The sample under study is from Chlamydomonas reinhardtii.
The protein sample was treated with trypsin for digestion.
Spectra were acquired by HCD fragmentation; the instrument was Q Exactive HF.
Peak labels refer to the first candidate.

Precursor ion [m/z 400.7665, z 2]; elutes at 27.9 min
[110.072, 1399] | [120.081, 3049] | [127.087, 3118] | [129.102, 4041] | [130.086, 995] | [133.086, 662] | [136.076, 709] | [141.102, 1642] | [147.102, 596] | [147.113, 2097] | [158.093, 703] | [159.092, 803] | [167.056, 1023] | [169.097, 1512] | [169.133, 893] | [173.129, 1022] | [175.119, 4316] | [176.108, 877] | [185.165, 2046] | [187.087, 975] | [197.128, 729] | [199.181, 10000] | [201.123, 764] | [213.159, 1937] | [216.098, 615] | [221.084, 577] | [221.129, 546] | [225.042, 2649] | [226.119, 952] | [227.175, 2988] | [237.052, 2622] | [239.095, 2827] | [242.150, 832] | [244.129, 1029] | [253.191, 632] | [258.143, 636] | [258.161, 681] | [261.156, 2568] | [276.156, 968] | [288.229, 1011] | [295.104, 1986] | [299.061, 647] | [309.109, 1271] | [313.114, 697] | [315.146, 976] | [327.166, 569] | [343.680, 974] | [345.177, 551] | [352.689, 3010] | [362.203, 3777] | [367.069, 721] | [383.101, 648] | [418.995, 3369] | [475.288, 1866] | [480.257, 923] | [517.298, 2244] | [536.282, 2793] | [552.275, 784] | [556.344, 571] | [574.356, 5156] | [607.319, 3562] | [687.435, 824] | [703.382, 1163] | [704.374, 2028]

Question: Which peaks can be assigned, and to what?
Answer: y1 +K (147.113), y2 +N (261.156), y3 +T (362.203), y4 +L (475.288), y5 +V (574.356), y6 +I (687.435), b2 +II (227.175), y1-H2O (129.102), y1-NH3 (130.086), y2-NH3 (244.129), y3-NH3 (345.177), y5-H2O (556.344), a2 (199.181)

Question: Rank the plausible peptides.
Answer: IIVLTNK [99%]

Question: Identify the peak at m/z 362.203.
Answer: m/z 362.203 corresponds to y3, i.e. the last 3 residues (TNK), charge 1+.

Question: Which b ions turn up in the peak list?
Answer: b2.

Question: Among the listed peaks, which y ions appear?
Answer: y1, y2, y3, y4, y5 and y6.